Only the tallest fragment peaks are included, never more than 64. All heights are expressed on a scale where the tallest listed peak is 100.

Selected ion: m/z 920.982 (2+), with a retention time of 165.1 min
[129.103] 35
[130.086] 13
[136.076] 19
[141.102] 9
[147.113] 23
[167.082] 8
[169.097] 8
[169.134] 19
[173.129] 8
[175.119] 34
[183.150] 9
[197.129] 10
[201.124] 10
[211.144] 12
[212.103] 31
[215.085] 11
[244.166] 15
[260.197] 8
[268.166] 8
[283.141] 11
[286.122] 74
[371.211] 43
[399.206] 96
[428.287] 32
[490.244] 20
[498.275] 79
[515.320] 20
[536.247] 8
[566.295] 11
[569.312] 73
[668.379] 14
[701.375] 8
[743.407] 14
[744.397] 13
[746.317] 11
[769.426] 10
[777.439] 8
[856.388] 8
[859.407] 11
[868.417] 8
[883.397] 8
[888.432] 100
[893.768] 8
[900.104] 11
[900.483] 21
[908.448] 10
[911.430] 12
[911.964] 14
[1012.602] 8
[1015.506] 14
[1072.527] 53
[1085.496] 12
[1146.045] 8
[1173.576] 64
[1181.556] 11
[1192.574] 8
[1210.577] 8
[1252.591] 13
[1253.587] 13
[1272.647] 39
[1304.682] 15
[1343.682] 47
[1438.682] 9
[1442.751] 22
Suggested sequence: [Delta:H(2)C(2)]-MGAIVAVTGDGVNDSPALK
Estimated confidence: 0.90
Alternatives: none close
Calculated mass: 1839.9400 Da; Share of listed intensity explained: 60%; Bond coverage: 14 of 18; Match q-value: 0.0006; Observed mass: 1839.949 Da; Residues the ladder does not order: M1-G2, G11-V12, N13-D14, P16-A17
Ion assignments:
399.206  b4
498.275  b5
286.122  b3
569.312  b6
1173.576  y12
1072.527  y11
1343.682  y14
371.211  a4
1272.647  y13
129.103  y1-H2O
428.287  y4
147.113  y1
1442.751  y15
900.483  y9
515.320  y5
668.379  b7
1015.506  y10
130.086  y1-NH3
744.397  y7
215.085  b2
201.124  int. VT
769.426  b8
141.102  int. PA-CO
169.097  int. PA
173.129  int. VT-CO
260.197  y2

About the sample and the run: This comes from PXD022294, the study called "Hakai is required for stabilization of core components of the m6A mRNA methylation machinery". This one is from Drosophila melanogaster. Conditions of this sample: strain: S2R+; material: cells; genotype: control knockdown (lacZ dsRNA). The peptides result from digestion with trypsin. The measurements used Q Exactive Plus as the mass spectrometer and HCD for fragmentation.